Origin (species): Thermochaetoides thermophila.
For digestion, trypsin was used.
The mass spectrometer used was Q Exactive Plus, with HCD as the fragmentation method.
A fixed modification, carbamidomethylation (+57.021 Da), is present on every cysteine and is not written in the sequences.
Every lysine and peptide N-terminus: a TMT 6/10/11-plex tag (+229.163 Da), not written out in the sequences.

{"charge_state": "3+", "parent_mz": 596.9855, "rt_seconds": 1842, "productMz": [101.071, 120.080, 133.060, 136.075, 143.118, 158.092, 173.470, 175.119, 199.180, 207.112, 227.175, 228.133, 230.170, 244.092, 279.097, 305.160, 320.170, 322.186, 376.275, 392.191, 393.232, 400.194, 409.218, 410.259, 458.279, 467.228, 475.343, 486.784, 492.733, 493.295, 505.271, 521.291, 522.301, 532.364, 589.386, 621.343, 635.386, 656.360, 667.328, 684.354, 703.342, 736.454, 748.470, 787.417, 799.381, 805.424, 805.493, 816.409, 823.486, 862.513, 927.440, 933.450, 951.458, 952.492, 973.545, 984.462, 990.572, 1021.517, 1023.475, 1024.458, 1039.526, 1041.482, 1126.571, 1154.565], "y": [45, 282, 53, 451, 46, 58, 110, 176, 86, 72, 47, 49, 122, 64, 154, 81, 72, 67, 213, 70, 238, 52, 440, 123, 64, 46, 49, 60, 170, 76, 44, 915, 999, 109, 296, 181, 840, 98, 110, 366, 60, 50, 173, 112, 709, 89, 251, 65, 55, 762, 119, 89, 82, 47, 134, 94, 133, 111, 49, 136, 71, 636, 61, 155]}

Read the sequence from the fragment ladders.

Precursor: m/z 596.9855; charge: 3+; neutral mass: 1787.935 Da.

y series, C-terminal end first, starting from the mass of water plus a proton (19.018):
y1 175.119: +156.101 = R
y2 322.186: +147.067 = F
y3 409.218: +87.032 = S
y4 522.301: +113.083 = L/I
y5 635.386: +113.085 = L/I
y6 748.470: +113.084 = L/I
y7 805.493: +57.023 = G
y8 862.513: +57.020 = G
y9 990.572: +128.059 = Q
Delta mass, final y ion to intact peptide (MH+): 798.37 = an open gap

b-ion ladder, read starting at the N-terminus, from a single proton (1.007):
b1 393.232: +392.225 = Y with the terminal +229.16
b2 521.291: +128.059 = Q
b3 684.354: +163.063 = Y
b4 799.381: +115.027 = D
b5 927.440: +128.059 = Q
b6 984.462: +57.022 = G
b7 1041.482: +57.020 = G
b8 1154.565: +113.083 = L/I

The matched peptide is YQYDQGGLLLSFR, calculated mass 1787.941 Da. The ladders do not distinguish L from I.

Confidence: 99%
Assigned peaks: 522.30: y4, 521.29: b2, 635.39: y5, 862.51: y8, 799.38: b4, 1041.48: b7, 136.08: imm(Y), 409.22: y3, 684.35: b3, 120.08: imm(F), 805.49: y7, 393.23: b1, 175.12: y1, 748.47: y6, 1154.57: b8, 279.10: YD internal, 1024.46: b7-NH3, 973.55: y9-NH3, 990.57: y9, 230.17: whole tag, 927.44: b5, 667.33: b3-NH3, 656.36: a3, 984.46: b6, 199.18: LL-CO internal, 305.16: y2-NH3, 493.30: a2, 392.19: y3-NH3, 322.19: y2, 244.09: DQ internal, 1126.57: a8, 486.78: y9-H2O++, 158.09: y1-NH3, 1023.48: b7-H2O, 228.13: GGL internal, 227.18: LL internal, 101.07: imm(Q), 505.27: y4-NH3